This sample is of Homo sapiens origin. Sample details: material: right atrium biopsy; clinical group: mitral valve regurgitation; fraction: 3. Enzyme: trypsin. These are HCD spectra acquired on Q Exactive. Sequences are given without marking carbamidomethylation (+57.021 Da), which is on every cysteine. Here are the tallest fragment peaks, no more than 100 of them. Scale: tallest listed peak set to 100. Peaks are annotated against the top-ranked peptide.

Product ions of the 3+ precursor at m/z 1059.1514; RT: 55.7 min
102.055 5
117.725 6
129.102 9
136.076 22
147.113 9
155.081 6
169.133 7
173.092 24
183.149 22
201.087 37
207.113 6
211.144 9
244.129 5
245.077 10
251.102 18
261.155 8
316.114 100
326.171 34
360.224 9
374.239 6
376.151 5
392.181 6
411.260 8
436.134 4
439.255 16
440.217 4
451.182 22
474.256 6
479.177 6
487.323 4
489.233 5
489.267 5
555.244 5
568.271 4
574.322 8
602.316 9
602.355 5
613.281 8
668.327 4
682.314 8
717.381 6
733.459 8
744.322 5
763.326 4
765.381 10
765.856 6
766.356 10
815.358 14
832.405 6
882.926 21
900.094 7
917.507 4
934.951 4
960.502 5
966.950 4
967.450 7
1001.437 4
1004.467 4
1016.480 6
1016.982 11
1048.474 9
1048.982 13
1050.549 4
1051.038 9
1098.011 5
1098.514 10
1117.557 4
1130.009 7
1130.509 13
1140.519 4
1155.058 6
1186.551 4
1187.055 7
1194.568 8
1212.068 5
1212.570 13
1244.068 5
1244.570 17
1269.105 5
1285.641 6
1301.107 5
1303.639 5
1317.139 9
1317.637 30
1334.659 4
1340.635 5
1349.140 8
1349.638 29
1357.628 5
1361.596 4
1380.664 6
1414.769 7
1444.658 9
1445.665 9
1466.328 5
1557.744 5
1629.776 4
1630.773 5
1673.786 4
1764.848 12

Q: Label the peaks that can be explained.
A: 316.114 = b(3); 201.087 = b(2); 326.171 = int PID; 173.092 = a(2); 451.182 = a(4); 136.076 = Imm-Y; 439.255 = int PIDL; 1130.509 = y(18)++ M+1; 1212.570 = y(20)-CH4SO++ M+1; 1048.982 = y(17)++ M+1; 1016.982 = y(17)-CH4SO++ M+1; 1098.514 = y(18)-CH4SO++ M+1; 765.381 = int PIDLYY; 360.224 = y(3); 147.113 = y(1); 129.102 = y(1)-H2O; 1445.665 = y(12) M+1; 1444.658 = y(12); 1048.474 = y(17)++; 602.316 = int PIDLY; 1317.139 = y(22)-CH4SO++; 1349.140 = y(22)++; 1194.568 = y(10); 1130.009 = y(18)++; 1187.055 = y(19)++ M+1; 967.450 = y(16)++ M+1; 832.405 = y(7); 392.181 = int DLY; 1016.480 = y(17)-CH4SO++; 717.381 = y(6); 479.177 = b(4); 1380.664 = y(12)-CH4SO; 1340.635 = y(22)-NH3++; 489.267 = y(4); 602.355 = y(5); 1212.068 = y(20)-CH4SO++; 102.055 = Imm-E; 1098.011 = y(18)-CH4SO++; 1244.068 = y(20)++; 489.233 = int DYPI; 1557.744 = y(13); 376.151 = int DYP; 555.244 = int DLYY; 960.502 = y(8); 1357.628 = y(11); 934.951 = y(16)-CH4SO++; 440.217 = int LYY; 1186.551 = y(19)++; 966.950 = y(16)++

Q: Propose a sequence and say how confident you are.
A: AEDYPIDLYYLM(ox)DLSYSM(ox)KDDLENVK
Estimated confidence: highly likely

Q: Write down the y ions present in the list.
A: y1, y3, y4, y5, y6, y7, y8, y10, y11, y12, y13, y16, y17, y18, y19, y20 and y22.

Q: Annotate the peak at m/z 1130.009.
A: The m/z 1130.009 peak is y(18)++, meaning the last 18 residues (YYLMDLSYSMKDDLENVK), charge 2+.

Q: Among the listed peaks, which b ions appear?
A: b2, b3 and b4.

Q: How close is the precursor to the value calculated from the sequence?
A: Calc. m/z 1059.1506, error +0.7 ppm.